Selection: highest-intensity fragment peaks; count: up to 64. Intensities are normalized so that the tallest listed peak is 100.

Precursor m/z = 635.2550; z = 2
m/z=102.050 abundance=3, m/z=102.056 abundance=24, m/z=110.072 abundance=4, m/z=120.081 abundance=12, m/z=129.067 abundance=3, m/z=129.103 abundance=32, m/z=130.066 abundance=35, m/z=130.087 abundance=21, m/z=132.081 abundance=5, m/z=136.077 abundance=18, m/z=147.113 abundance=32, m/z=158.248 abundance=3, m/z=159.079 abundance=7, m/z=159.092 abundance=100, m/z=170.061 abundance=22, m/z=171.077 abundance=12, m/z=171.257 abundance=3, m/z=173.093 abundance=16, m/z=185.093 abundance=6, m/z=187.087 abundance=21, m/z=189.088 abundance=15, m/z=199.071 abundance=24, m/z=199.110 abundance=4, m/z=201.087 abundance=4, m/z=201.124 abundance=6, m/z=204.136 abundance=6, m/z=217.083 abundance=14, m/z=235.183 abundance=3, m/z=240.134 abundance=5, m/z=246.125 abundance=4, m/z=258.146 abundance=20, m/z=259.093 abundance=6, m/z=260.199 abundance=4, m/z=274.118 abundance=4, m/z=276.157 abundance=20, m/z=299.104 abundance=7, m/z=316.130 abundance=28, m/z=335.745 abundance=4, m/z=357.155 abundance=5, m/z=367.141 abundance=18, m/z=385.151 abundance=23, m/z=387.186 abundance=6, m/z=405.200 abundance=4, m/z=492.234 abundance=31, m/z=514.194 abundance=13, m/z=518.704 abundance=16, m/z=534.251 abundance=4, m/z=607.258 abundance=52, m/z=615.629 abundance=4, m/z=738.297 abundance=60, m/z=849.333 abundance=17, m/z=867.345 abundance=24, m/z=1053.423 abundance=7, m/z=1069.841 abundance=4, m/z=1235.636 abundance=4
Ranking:
1) ESWEMN[+0.9840]SEEK (0.99)
Matched intensity: 70% | Bond coverage: 8 of 9 | Protein: Peptidyl-prolyl cis-trans isomerase FKBP4 (FKBP4, Q02790) | Protein's organism: Homo sapiens | Neutral mass: 1268.495 Da | Stretches of unproven order: E1-S2
Explained peaks: imm. W 159.092, y6+ 738.297, y5+ 607.258, y1+ 147.113, y1-H2O+ 129.103, y4+ 492.234, int(WE) 316.130, b2-H2O+ 199.071, a1+ 102.056, y7+ 867.345, b3-H2O+ 385.151, y1-NH3+ 130.087, y2+ 276.157, y2-H2O+ 258.146, y7-H2O+ 849.333, y8-NH3++ 518.704, a2+ 189.088, b2+ 217.083, b4-H2O+ 514.194, y8+ 1053.423, int(EE) 259.093, y3-H2O+ 387.186, int(SW) 274.118, int(SW-CO) 246.125, y3+ 405.200

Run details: Sample source (organism): Homo sapiens. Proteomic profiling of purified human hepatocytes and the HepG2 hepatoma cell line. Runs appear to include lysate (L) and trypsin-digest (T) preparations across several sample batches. Sample conditions: method: Q Exactive, LC-MS/MS. Protease used: trypsin. Precursors were fragmented using HCD.